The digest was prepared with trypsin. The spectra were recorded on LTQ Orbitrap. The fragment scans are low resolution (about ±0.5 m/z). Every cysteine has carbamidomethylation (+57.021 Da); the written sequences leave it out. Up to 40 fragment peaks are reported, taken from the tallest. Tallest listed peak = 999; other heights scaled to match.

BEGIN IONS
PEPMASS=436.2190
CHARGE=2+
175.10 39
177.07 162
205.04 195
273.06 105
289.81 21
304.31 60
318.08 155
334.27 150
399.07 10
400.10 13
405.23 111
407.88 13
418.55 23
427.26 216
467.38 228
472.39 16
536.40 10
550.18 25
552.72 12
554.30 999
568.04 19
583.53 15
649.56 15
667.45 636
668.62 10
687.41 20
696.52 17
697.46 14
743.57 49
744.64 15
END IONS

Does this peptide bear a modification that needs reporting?
The answer is no.

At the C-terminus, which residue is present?
R, that is, arginine.

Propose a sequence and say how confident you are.
GFISYER (99%)

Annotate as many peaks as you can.
554.30: y4, 667.45: y5, 467.38: y3, 427.26: prec-H2O(2+), 205.04: b2, 177.07: a2, 318.08: b3, 334.27: y5(2+), 405.23: b4, 304.31: y2, 175.10: y1, 550.18: b5-H2O, 668.62: y5 M+1

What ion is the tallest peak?
The peak at m/z 554.30 comes from y4, that is, the last 4 residues (SYER), charge 1+.